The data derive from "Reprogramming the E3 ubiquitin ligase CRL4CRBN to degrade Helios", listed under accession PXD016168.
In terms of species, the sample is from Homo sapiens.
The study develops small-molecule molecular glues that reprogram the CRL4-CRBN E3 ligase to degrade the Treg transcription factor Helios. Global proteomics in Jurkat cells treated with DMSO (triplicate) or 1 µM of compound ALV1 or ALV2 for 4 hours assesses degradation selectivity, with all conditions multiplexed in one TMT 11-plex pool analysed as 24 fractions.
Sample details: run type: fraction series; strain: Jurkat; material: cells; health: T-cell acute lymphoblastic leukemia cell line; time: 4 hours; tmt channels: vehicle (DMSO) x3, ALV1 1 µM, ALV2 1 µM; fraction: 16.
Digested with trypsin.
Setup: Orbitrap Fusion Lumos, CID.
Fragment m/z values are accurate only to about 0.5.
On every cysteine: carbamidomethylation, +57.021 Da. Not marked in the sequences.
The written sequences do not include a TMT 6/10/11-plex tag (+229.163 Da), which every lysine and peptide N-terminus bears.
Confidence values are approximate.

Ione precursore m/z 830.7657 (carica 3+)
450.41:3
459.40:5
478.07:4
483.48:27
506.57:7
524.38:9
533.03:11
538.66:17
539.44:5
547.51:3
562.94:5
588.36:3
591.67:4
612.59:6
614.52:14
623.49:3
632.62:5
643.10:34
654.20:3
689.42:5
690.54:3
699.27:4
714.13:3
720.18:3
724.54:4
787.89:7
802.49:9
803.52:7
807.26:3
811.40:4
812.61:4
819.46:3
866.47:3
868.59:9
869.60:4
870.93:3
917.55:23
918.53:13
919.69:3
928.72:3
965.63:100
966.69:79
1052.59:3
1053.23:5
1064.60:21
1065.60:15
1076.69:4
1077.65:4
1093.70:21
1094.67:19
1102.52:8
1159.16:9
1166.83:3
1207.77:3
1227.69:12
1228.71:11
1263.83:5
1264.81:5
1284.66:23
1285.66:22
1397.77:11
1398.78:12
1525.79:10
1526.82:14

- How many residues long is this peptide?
  20 amino acid residues.

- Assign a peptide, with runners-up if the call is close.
  DDQTLDFYGIQPGSTVHVLR (very strong, 99%)

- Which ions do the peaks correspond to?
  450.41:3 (unknown)
459.40:5 (unknown)
478.07:4 (unknown)
483.48:27 (y9(2+))
506.57:7 (unknown)
524.38:9 (y4)
533.03:11 (b7(2+))
538.66:17 (unknown)
539.44:5 (unknown)
547.51:3 (y10(2+))
562.94:5 (unknown)
588.36:3 (b3)
591.67:4 (unknown)
612.59:6 (unknown)
614.52:14 (b8(2+))
623.49:3 (y5)
632.62:5 (y12(2+))
643.10:34 (b9(2+))
654.20:3 (unknown)
689.42:5 (b4)
690.54:3 (unknown)
699.27:4 (unknown)
714.13:3 (y13(2+))
720.18:3 (unknown)
724.54:4 (y6)
787.89:7 (unknown)
802.49:9 (b5)
803.52:7 (unknown)
807.26:3 (unknown)
811.40:4 (unknown)
812.61:4 (unknown)
819.46:3 (unknown)
866.47:3 (unknown)
868.59:9 (y8)
869.60:4 (y8 isotope)
870.93:3 (unknown)
917.55:23 (b6)
918.53:13 (b6 isotope)
919.69:3 (unknown)
928.72:3 (unknown)
965.63:100 (y9)
966.69:79 (unknown)
1052.59:3 (b17(2+))
1053.23:5 (unknown)
1064.60:21 (b7)
1065.60:15 (b7 isotope)
1076.69:4 (y10-NH3)
1077.65:4 (unknown)
1093.70:21 (y10)
1094.67:19 (y10 isotope)
1102.52:8 (b18(2+))
1159.16:9 (unknown)
1166.83:3 (unknown)
1207.77:3 (unknown)
1227.69:12 (b8)
1228.71:11 (b8 isotope)
1263.83:5 (y12)
1264.81:5 (y12 isotope)
1284.66:23 (b9)
1285.66:22 (b9 isotope)
1397.77:11 (b10)
1398.78:12 (unknown)
1525.79:10 (b11)
1526.82:14 (unknown)

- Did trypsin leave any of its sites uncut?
  No.